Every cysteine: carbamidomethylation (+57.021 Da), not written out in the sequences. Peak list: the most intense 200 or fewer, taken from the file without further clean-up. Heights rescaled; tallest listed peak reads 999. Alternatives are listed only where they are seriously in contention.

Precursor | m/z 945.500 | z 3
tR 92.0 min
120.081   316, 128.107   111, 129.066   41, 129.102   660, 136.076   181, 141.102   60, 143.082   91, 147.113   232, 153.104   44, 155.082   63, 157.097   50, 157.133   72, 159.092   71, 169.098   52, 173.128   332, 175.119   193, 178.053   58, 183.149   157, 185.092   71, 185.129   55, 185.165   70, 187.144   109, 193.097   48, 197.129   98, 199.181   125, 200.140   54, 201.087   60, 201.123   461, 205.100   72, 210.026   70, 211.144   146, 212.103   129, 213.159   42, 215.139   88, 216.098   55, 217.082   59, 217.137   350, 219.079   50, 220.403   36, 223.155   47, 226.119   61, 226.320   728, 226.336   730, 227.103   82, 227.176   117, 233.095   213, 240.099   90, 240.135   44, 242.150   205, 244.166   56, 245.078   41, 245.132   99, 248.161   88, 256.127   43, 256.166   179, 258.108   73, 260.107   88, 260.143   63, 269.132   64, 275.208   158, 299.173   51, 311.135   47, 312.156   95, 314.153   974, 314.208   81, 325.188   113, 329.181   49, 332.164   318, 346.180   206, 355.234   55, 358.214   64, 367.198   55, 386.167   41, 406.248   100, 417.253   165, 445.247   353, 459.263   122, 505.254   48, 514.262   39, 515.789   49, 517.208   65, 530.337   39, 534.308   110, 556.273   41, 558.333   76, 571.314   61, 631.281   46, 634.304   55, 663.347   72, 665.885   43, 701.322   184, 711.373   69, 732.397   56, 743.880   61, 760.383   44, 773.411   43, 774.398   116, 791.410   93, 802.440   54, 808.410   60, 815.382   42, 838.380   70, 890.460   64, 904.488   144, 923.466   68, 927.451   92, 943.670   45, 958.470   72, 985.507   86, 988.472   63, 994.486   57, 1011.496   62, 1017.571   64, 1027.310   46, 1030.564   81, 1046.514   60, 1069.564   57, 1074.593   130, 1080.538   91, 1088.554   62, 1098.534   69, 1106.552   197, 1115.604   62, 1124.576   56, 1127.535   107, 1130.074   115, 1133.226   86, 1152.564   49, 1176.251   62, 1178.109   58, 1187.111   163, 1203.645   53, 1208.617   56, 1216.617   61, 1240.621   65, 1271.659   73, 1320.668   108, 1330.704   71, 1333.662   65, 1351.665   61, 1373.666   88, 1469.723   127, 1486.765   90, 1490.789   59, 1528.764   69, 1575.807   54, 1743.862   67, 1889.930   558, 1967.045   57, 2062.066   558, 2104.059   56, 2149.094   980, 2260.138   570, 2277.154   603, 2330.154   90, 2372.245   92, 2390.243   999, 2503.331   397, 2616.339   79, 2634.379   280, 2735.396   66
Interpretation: VTMILQSPSFREELEGLIQEQMKK
P(correct): 99%
Elemental formula: C124H208N32O39S2
Monoisotopic mass: 2833.4718 Da
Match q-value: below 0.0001
Protein's organism: Rattus norvegicus
Peaks accounted for: immonium F 120.08, y(1)-H2O 129.10, y(1) 147.11, int SP-CO 157.10, a(2) 173.13, int SP 185.09, int IL-CO 199.18, b(2) 201.12, int TM-CO 205.10, int QS 216.10, int MI-CO 217.14, int IL 227.18, int TM 233.10, int QE-H2O 240.10, int LQ 242.15, int MI 245.13, int QE 258.11, int QM 260.11, int MK 260.14, y(2) 275.21, b(3)-H2O 314.15, int LQS 329.18, b(3) 332.16, int TMI 346.18, int ILQ 355.23, int MIL 358.21, int QEQ 386.17, y(3) 406.25, a(4) 417.25, b(4) 445.25, int TMIL 459.26, int QEQM 517.21, a(5) 530.34, y(4) 534.31, b(5) 558.33, y(5) 663.35, y(6) 791.41, y(7) 904.49, y(8) 1017.57, y(9) 1074.59, y(19)-H2O^2 1130.07, y(20)-NH3^2 1187.11, y(10) 1203.65, b(15)-NH3 1743.86, y(17) 2062.07, y(18) 2149.09, y(19)-NH3 2260.14, y(19) 2277.15, y(20)-H2O 2372.25, y(20) 2390.24, y(21) 2503.33, y(22)-H2O 2616.34, y(22) 2634.38, y(23) 2735.40

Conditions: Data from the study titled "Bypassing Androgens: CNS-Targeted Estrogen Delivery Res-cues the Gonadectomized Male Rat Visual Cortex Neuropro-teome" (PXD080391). The sample was sourced from Rattus norvegicus. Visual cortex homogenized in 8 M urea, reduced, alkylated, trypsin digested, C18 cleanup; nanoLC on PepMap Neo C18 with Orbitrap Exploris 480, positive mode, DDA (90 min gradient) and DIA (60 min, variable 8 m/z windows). The sample: strain: Brown Norway; material: visual cortex; treatment: orchiectomy. The peptides come from proteins digested with trypsin. The instrument was Orbitrap Exploris 480.